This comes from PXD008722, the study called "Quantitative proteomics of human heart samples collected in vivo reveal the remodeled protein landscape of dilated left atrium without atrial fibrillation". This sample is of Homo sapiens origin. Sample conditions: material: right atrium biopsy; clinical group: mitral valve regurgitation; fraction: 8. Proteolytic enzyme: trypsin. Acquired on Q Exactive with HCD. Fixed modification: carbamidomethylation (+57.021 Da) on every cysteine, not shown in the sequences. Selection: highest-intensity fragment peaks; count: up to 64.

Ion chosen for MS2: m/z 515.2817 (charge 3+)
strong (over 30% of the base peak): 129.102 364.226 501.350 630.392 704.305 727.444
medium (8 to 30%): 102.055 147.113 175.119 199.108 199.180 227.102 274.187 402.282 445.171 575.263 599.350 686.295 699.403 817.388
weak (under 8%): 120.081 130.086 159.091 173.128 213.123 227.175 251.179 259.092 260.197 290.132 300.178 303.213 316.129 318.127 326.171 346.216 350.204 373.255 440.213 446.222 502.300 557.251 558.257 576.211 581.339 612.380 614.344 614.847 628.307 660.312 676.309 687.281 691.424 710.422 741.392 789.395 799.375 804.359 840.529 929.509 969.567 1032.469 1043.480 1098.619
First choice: KMWEELPEVVRK
Posterior probability: 0.99
Alternative assignments: none
Formula: C70H114N18O19S
Precursor mass error: +0.3 ppm
Share of listed intensity explained: 77%
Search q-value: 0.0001
Protein match: D-beta-hydroxybutyrate dehydrogenase, mitochondrial (BDH1, Q02338)
Protein positions: 259-270
Stretches of unproven order: K1-W3
Ions assigned:
102.055	imm(E)
129.102	y1-H2O
130.086	y1-NH3
147.113	y1
159.091	imm(W)
199.108	int(PE-CO)
227.102	int(PE)
251.179	y4(2+)
259.092	int(EE)
290.132	int(MW-CO)
303.213	y2
316.129	int(WE)
318.127	int(MW)
326.171	int(PEV)
364.226	y6(2+)
402.282	y3
445.171	int(WEE)
446.222	b3
501.350	y4
557.251	b4-H2O
558.257	int(WEEL)
575.263	b4
576.211	int(MWEE)
581.339	int(PEVVR)
612.380	y5-H2O
630.392	y5
676.309	a5
686.295	b5-H2O
687.281	b5-NH3
704.305	b5
710.422	y6-NH3
727.444	y6
789.395	a6
799.375	b6-H2O
817.388	b6
840.529	y7
969.567	y8
1043.480	b8
1098.619	y9